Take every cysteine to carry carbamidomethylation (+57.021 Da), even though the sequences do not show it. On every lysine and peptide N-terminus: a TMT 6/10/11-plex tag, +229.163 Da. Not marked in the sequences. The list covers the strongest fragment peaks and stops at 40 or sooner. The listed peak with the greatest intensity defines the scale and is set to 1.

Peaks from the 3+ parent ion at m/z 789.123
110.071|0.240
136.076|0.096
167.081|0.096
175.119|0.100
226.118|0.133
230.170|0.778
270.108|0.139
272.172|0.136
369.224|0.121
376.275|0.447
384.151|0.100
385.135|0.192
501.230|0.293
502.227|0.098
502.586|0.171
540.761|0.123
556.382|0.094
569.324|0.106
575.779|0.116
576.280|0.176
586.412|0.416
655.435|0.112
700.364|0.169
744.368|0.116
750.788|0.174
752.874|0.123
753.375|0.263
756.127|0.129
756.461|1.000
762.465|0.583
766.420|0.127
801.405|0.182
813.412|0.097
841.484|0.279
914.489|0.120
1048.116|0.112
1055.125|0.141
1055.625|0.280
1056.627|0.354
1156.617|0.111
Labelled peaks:
230.170	tag ion
376.275	y(1)+
556.382	y(6)-H3PO4++
586.412	y(3)+
655.435	y(4)-H3PO4+
753.375	internal EVKS[Phospho]
756.461	precursor-H3PO4+++
801.405	b(5)+
841.484	b(11)-H3PO4++
914.489	b(6)+
1156.617	b(8)+
Putative IDs:
#1 TNNNQILEVKS[Phospho]PIK (0.90)
PTMs: phosphorylation on S11
Formula: C93[13C]12H181N23[15N]3O32P
Monoisotopic mass: 2364.3386 Da
Bonds covered: 5 of 13
Species: Rattus norvegicus
Precursor neutral mass: 2364.347 Da

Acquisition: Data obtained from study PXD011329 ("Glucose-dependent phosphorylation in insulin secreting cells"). This one is from Rattus norvegicus. Recorded for this sample: strain: INS-1E; material: cell lysate; medium: Krebs-Ringer bicarbonate HEPES buffer; extract: TiO2 phosphopeptide-enriched; multiplexed conditions: high glucose 16.7 mM and low glucose 2.5 mM at 5, 30 and 60 min. Digestion was done with trypsin. What were the spectra measured on? LTQ Orbitrap Elite.